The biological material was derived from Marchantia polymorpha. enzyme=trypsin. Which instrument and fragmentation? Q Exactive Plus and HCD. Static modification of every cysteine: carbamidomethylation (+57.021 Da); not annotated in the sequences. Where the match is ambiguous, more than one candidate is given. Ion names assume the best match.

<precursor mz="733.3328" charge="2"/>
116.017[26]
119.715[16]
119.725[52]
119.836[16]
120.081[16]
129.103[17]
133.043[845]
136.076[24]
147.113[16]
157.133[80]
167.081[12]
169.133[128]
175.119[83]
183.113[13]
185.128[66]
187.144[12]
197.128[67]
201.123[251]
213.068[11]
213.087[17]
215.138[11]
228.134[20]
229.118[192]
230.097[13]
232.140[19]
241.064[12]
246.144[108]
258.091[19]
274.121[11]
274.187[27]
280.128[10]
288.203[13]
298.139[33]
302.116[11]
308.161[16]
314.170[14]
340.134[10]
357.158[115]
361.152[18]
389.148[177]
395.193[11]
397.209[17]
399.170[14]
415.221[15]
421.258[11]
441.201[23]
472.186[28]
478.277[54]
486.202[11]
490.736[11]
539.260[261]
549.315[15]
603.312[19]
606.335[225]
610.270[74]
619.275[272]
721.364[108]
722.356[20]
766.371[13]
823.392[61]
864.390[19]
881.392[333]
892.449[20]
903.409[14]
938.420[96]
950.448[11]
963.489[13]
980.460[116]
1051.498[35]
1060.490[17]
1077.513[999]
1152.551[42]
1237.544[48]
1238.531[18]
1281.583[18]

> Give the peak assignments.
imm F (120.081), imm C(cam) (133.043), int(PV-CO) (169.133), y1 (175.119), int(PV) (197.128), a2 (201.123), b2 (229.118), int(CP-CO) (230.097), int(CP) (258.091), int(LC) (274.121), y2 (274.187), int(CPV) (357.158), a3 (361.152), b3 (389.148), y3 (421.258), y8^2 (441.201), int(PVCD) (472.186), y4 (478.277), b4 (486.202), y9^2 (490.736), y10^2 (539.260), y5 (549.315), y6 (606.335), y11-H2O^2 (610.270), y11^2 (619.275), y7 (721.364), y8 (881.392), y9 (980.460), y10-NH3 (1060.490), y10 (1077.513), y11 (1237.544)

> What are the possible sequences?
DLCPVCDGAGFVR, firm, 99%

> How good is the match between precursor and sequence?
The calculated m/z is 733.3318, so the error is +1.4 ppm.

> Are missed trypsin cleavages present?
Count: 0.